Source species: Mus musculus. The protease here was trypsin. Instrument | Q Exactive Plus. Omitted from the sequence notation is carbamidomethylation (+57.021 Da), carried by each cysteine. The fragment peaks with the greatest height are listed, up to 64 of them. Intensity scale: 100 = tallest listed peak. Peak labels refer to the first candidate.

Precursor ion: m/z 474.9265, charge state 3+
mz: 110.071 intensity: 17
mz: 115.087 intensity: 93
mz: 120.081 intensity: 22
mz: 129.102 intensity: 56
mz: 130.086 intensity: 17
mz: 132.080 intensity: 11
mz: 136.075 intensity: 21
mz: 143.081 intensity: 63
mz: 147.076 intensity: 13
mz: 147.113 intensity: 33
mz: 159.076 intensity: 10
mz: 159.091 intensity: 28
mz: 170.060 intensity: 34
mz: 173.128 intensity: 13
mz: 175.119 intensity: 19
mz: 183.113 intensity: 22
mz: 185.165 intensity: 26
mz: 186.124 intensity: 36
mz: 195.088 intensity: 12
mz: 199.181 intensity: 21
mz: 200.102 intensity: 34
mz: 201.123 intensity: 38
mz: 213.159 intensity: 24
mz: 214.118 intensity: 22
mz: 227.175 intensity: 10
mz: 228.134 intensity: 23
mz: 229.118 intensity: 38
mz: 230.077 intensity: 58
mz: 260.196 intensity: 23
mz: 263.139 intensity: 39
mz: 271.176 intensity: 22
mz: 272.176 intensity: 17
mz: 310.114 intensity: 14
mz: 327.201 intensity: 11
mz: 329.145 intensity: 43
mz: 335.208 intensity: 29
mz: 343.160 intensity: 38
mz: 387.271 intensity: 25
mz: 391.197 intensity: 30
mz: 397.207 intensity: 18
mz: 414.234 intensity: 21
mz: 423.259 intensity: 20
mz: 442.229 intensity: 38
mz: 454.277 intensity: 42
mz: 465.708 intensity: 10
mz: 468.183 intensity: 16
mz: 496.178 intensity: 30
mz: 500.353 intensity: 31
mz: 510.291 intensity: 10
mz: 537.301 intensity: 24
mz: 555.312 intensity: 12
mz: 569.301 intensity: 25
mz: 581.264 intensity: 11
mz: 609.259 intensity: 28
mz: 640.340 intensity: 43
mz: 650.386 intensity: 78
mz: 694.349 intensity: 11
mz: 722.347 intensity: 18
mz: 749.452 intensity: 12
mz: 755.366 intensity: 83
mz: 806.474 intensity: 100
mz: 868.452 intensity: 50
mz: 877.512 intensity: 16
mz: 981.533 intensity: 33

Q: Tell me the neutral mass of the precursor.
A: M = (m/z − 1.00728) × 3 = 1421.758 Da.

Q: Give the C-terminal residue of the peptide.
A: Lysine (K)

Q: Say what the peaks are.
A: 147.113 -> y1 +K | 260.196 -> y2 +I | 454.277 -> y4 +GH | 569.301 -> y5 +D | 640.340 -> y6 +A | 755.366 -> y7 +D | 868.452 -> y8 +L | 981.533 -> y9 +L | 229.118 -> b2 +LD | 343.160 -> b3 +N | 442.229 -> b4 +V | 555.312 -> b5 +L | 129.102 -> y1-H2O | 130.086 -> y1-NH3 | 537.301 -> b5-H2O | 650.386 -> b6-H2O | 201.123 -> a2 | 414.234 -> a4 | 310.114 -> DGH internal | 327.201 -> NVL internal | 329.145 -> DNV internal | 110.071 -> Imm-H

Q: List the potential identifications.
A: LDNVLLDADGHIK
Conf.: firm
Further peaks fit a co-eluting peptide: AAGVLNYLK, charge 2, m/z 474.78; its peaks: 143.081 -> b2 | 200.102 -> b3 | 423.259 -> y3 | 749.452 -> y6 | 806.474 -> y7 | 877.512 -> y8